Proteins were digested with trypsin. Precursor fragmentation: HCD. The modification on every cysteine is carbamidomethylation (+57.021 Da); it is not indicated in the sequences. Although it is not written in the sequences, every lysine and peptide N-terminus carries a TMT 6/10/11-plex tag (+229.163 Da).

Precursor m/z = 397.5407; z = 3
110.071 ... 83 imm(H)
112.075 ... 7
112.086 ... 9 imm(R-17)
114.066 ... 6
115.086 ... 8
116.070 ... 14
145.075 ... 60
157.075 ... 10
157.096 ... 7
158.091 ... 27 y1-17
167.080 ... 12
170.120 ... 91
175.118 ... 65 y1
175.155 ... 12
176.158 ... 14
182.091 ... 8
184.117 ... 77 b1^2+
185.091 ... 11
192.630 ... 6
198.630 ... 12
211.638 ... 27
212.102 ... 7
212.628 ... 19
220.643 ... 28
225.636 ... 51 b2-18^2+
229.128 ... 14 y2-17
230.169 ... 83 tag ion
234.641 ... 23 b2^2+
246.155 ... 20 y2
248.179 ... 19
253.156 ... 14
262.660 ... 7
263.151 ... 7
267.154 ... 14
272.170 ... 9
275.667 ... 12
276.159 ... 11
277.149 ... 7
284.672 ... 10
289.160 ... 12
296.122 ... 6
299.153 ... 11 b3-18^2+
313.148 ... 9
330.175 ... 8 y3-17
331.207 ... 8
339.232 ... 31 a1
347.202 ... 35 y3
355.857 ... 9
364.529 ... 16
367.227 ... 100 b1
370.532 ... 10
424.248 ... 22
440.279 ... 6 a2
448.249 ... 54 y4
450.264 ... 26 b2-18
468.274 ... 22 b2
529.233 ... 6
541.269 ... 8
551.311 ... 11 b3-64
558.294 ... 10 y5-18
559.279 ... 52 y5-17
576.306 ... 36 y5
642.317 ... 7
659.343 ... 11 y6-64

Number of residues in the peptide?
8 residues in total.

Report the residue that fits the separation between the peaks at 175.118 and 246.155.
The peaks are 71.037 apart, matching alanine (A) with residue mass 71.037.

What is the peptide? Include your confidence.
HTM(ox)QTTAR 0.99

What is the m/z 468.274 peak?
The peak at m/z 468.274 belongs to b2, i.e. the first 2 residues (HT), charge 1+.

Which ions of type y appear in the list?
y1, y2, y3, y4 and y5.